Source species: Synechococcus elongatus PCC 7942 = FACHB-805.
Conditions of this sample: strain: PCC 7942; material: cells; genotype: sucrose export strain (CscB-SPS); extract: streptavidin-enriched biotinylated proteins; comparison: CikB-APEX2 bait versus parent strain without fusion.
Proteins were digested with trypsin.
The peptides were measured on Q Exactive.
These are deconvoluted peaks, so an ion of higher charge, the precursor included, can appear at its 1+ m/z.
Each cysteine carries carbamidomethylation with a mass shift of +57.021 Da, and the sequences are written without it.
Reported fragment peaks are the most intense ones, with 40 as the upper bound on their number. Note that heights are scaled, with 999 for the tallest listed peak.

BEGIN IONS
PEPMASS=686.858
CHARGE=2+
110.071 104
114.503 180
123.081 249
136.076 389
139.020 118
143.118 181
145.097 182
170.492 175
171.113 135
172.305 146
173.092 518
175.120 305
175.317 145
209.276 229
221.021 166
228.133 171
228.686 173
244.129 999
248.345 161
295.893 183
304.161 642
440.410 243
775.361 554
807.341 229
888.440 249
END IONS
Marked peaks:
mz,ion
175.120,y1 +R
304.161,y2 +E
775.361,y7
888.440,y8 +L
173.092,b2 +TA
244.129,b3 +A
145.097,a2
143.118,internal AV-CO
171.113,internal AV
Leading candidate: TAAVAALGELGDER, 90%
Modifications: none
Chemical formula: C57H97N17O22
Theoretical neutral mass: 1371.6994 Da
Matched intensity: 55%
Cleavages seen: 6 of 13
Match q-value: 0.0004
Observed mass: 1371.701 Da
Residues the ladder does not order: T1-A2, V4-A6, G8-D12